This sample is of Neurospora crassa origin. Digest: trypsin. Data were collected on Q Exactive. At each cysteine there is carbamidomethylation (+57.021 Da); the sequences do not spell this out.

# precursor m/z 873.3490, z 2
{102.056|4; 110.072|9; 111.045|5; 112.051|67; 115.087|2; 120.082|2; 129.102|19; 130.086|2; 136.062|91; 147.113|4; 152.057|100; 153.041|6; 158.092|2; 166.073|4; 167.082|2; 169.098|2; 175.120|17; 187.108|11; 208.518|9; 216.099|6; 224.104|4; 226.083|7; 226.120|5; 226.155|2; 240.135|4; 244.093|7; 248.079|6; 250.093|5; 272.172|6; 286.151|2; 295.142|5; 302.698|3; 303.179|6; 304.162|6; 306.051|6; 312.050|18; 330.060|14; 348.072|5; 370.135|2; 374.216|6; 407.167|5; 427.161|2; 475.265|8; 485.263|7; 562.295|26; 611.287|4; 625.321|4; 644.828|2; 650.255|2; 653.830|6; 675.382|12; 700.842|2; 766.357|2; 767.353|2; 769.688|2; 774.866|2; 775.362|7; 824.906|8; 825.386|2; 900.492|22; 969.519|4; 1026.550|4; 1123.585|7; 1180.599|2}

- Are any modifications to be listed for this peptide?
  Yes. Mods: phosphorylation on S4 and phosphorylation on S8.

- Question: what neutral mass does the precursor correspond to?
  Using (m/z − 1.00728) × 2, the mass is 1744.683 Da.

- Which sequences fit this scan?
  NEGS(ph)GPGS(ph)PQLSTAQR [99%]

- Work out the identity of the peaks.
  y(1) = 175.120, y(2) = 303.179, y(3) = 374.216, y(4) = 475.265, y(5) = 562.295, y(6) = 675.382, y(8) = 900.492, y(11)(2+) = 611.287, b(2) = 244.093, y(1)-NH3 = 158.092, y(2)-NH3 = 286.151, y(9)-H3PO4 = 969.519, y(9)-H3PO4(2+) = 485.263, y(11)-H3PO4 = 1123.585, y(12)-H3PO4 = 1180.599, b(2)-H2O = 226.083, b(4)-H3PO4 = 370.135, b(5)-H3PO4 = 427.161, a(2) = 216.099, imm(E) = 102.056

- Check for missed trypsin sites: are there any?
  No missed sites.

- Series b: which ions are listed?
  b2.